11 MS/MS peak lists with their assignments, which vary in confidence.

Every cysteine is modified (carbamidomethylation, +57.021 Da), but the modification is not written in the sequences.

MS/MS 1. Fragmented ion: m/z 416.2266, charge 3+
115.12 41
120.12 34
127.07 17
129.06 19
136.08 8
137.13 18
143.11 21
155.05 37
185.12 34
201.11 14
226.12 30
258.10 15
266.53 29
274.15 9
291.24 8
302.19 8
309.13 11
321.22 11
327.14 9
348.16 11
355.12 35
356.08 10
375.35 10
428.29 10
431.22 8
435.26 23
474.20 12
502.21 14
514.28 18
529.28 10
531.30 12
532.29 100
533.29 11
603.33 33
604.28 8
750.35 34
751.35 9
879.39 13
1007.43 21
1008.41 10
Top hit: AAPGAEFAPNK[+8.0142]R[+10.0083] - almost certain
Bonds covered: 9 of 11
Labelled peaks:
115.12	a2
120.12	immonium F
143.11	b2
185.12	y1
266.53	y4++
302.19	y5++
321.22	y2
431.22	y7-H2O++
435.26	y3
514.28	y4-H2O
532.29	y4
533.29	y4 iso1
603.33	y5
604.28	y5 iso1
750.35	y6
751.35	y6 iso1
879.39	y7
1007.43	y9
1008.41	y9 iso1

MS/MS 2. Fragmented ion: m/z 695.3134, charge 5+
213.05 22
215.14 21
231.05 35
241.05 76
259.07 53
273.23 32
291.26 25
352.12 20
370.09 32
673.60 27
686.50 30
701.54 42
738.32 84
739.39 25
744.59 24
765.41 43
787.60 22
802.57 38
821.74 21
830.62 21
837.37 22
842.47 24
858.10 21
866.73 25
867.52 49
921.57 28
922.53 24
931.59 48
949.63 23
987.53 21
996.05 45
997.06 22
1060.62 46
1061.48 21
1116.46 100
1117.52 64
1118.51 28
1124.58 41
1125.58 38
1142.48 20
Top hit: unassigned

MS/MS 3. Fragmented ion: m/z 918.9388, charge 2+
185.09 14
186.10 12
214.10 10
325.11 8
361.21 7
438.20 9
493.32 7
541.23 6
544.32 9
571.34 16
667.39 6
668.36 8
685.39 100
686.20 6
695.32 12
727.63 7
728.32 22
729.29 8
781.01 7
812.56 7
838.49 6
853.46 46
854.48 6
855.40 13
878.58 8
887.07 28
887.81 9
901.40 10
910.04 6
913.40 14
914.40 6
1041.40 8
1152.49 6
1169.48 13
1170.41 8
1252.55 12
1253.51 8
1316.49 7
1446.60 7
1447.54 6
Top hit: NVLGHM[+15.9949]QQGGAPSPFDR[+10.0083] - almost certain
Bonds covered: 8 of 16
Labelled peaks:
185.09	y1
214.10	b2
493.32	a5
544.32	y4
668.36	b6
728.32	y6
729.29	y6 iso1
812.56	y15++
838.49	y8-H2O
910.04	precursor-H2O++
913.40	y9
914.40	y9 iso1
1041.40	y10
1152.49	y11-NH3
1169.48	y11
1170.41	y11 iso1
1316.49	y12

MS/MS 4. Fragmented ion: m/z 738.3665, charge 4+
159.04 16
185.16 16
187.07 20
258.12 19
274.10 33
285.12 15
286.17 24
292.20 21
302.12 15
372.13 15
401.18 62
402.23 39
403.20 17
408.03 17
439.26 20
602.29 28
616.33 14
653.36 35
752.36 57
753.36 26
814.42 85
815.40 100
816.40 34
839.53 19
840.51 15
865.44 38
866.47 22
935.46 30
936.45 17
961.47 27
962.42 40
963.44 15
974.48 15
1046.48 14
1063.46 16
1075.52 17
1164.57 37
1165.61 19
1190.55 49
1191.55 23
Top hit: unidentified

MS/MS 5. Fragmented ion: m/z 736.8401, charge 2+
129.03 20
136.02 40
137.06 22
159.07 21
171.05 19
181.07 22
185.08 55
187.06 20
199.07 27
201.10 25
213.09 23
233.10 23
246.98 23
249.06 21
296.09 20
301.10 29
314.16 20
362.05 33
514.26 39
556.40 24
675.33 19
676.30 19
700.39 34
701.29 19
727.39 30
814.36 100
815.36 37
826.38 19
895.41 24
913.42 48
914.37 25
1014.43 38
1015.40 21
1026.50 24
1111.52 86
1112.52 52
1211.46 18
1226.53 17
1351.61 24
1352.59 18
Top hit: MDDPTVNWSIER[+10.0083] - almost certain
Bonds covered: 9 of 11
Labelled peaks:
159.07	immonium W
185.08	y1
246.98	b2
296.09	y2-H2O
314.16	y2
362.05	b3
514.26	y4
556.40	y9++
700.39	y5
701.29	y5 iso1
814.36	y6
815.36	y6 iso1
895.41	y7-H2O
913.42	y7
914.37	y7 iso1
1014.43	y8
1015.40	y8 iso1
1111.52	y9
1112.52	y9 iso1
1226.53	y10

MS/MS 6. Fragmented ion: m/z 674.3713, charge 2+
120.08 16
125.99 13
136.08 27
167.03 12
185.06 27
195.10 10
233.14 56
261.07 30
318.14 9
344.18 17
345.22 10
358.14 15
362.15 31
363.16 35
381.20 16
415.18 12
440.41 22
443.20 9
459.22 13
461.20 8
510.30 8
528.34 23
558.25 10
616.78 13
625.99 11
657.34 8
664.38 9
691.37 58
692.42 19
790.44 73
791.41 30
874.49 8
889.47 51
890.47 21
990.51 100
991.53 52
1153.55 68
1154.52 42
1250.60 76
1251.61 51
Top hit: PPYTVVYFPVR[+10.0083] - almost certain
Bonds covered: 9 of 10
Labelled peaks:
120.08	immonium F
136.08	immonium Y
167.03	a2 or y1-H2O
185.06	y1
195.10	b2
358.14	b3
363.16	y3-H2O
381.20	y3
459.22	b4
510.30	y4-H2O
528.34	y4
558.25	b5
616.78	y10-H2O++
625.99	y10++
657.34	b6
691.37	y5
692.42	y5 iso1
790.44	y6
791.41	y6 iso1
889.47	y7
890.47	y7 iso1
990.51	y8
991.53	y8 iso1
1153.55	y9
1154.52	y9 iso1
1250.60	y10
1251.61	y10 iso1

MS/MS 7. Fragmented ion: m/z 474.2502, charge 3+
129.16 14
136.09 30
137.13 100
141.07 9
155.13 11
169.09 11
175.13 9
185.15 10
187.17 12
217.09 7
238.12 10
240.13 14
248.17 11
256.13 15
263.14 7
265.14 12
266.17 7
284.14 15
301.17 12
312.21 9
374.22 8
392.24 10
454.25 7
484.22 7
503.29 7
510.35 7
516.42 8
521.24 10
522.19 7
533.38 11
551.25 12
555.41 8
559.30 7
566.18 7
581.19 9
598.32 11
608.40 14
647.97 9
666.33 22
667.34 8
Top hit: EGVK[+8.0142]FDESEK[+8.0142]TK[+8.0142] - almost certain
Bonds covered: 6 of 11
Labelled peaks:
137.13	y1-H2O
155.13	y1
169.09	b2-H2O
187.17	b2
238.12	y2-H2O
256.13	y2
374.22	y3-H2O
392.24	y3
503.29	y4-H2O
521.24	y4
551.25	b5-H2O
559.30	y9-H2O++
608.40	y5
666.33	b6-H2O

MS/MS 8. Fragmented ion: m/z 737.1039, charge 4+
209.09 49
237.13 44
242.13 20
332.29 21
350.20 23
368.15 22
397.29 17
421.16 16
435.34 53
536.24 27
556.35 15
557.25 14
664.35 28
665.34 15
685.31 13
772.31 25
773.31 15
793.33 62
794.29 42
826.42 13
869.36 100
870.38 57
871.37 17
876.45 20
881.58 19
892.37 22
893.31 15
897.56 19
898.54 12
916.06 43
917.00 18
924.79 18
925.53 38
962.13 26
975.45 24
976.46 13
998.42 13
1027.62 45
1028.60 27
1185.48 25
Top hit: HVIADQEVMETNR[+10.0083]VESVEPSENEASK[+8.0142] - almost certain
Bonds covered: 17 of 25
Labelled peaks:
209.09	a2
237.13	b2
242.13	y2
350.20	b3
397.29	b7++
421.16	b4
435.34	y8++
536.24	b5
556.35	y5
664.35	b6
665.34	b6 iso1
685.31	y6
772.31	y7
773.31	y7 iso1
793.33	b7
869.36	y8
870.38	y8 iso1
881.58	b15++
892.37	b8
893.31	b8 iso1
897.56	y16++
916.06	b16-H2O++
924.79	b16++
962.13	y17++
998.42	y9
1027.62	y18++

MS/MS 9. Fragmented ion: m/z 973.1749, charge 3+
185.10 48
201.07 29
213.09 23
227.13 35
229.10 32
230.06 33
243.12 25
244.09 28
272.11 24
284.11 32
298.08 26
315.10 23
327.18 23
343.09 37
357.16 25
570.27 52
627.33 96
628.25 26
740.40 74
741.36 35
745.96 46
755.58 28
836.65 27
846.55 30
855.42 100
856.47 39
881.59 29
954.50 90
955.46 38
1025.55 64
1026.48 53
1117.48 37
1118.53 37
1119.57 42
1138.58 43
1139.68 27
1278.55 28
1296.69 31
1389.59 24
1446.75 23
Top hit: ENISQDIDHILETLSALAVDLGGTNLR[+10.0083] - almost certain
Bonds covered: 13 of 26
Labelled peaks:
185.10	y1
244.09	b2
298.08	y2
357.16	b3
570.27	y5
627.33	y6
628.25	y6 iso1
740.40	y7
741.36	y7 iso1
745.96	b13-H2O++
855.42	y8
856.47	y8 iso1
881.59	b16-H2O++
954.50	y9
955.46	y9 iso1
1025.55	y10
1026.48	y10 iso1
1138.58	y11
1139.68	y11 iso1
1278.55	b11
1296.69	y13
1389.59	b12-H2O

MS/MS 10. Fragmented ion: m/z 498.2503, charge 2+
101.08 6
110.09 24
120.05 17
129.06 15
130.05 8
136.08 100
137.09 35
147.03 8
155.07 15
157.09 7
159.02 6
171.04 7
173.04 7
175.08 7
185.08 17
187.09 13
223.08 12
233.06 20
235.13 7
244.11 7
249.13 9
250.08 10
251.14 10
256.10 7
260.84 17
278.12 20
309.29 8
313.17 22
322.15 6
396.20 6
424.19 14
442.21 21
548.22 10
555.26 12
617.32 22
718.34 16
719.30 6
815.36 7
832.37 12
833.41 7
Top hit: YNYIEGTK[+8.0142] - almost certain
Bonds covered: 7 of 7
Labelled peaks:
155.07	y1
250.08	a2
256.10	y2
278.12	b2
313.17	y3
424.19	b3-NH3 or y4-H2O
442.21	y4
555.26	y5
718.34	y6
719.30	y6 iso1
815.36	y7-NH3
832.37	y7
833.41	y7 iso1

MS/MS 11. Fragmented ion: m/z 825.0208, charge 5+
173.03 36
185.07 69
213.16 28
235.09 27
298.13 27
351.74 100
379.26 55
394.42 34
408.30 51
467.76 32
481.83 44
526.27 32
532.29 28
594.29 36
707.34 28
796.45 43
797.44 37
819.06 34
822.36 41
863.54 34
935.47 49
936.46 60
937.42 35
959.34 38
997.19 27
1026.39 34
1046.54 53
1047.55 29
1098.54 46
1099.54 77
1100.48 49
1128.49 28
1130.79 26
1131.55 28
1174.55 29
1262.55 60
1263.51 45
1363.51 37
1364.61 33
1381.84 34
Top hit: none found

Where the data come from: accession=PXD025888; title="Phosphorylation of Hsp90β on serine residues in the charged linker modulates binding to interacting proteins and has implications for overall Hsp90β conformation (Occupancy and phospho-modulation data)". Biological source: Homo sapiens. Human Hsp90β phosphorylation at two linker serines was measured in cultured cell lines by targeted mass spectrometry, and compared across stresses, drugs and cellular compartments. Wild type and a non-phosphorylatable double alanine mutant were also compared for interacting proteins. The peptides were measured on Orbitrap Fusion. Low-resolution MS/MS; allow 0.5 m/z on fragment masses.